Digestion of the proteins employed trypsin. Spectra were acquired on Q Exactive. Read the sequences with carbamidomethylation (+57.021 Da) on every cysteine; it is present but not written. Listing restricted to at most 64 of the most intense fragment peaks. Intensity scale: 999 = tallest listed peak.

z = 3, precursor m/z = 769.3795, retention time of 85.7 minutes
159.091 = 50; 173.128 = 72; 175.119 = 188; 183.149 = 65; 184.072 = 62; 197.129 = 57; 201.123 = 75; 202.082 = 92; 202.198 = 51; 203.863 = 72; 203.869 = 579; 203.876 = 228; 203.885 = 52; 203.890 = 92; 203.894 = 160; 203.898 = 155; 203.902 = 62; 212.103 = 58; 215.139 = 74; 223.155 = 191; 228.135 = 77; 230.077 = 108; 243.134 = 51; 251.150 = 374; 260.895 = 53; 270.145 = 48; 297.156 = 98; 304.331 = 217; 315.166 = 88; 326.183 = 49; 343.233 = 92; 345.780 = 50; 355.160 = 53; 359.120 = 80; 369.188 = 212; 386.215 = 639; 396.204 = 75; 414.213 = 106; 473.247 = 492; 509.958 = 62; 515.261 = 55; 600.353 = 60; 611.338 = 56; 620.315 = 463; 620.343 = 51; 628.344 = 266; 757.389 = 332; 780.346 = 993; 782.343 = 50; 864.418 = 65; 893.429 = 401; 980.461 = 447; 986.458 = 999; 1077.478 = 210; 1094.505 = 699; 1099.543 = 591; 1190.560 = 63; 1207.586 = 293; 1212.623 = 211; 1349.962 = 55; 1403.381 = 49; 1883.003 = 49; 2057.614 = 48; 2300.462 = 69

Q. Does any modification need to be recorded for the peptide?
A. No, nothing to report.

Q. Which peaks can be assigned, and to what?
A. y1 +R (175.119) | y3 +PN (386.215) | y4 +S (473.247) | y5 +F (620.315) | y6 +C (780.346) | y7 +L (893.429) | y8 +S (980.461) | y9 +N (1094.505) | y10 +I (1207.586) | b2 +HL (251.150) | b3 +Y (414.213) | b4 +T (515.261) | b5 +L (628.344) | b6 +E (757.389) | b9 +GGD (986.458) | b10 +I (1099.543) | b11 +I (1212.623) | y3-NH3 (369.188) | y9-NH3 (1077.478) | y10-NH3 (1190.560) | b3-H2O (396.204) | a2 (223.155) | a5 (600.353) | int(SL-CO) (173.128) | int(NS-H2O) (184.072) | int(TL-H2O) (197.129) | int(SL) (201.123) | int(NS) (202.082) | int(PN) (212.103) | int(TL) (215.139) | int(IN) (228.135) | int(GGD) (230.077) | int(LE) (243.134) | int(INS-H2O) (297.156) | int(INS) (315.166) | int(EGGD) (359.120)

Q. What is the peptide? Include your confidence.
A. HLYTLEGGDIINSLCFSPNR
Reliability: secure

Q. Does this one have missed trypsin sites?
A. There are none.

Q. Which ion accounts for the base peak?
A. m/z: 986.458 | Ion: b9 | Description: the first 9 residues (HLYTLEGGD), charge 1+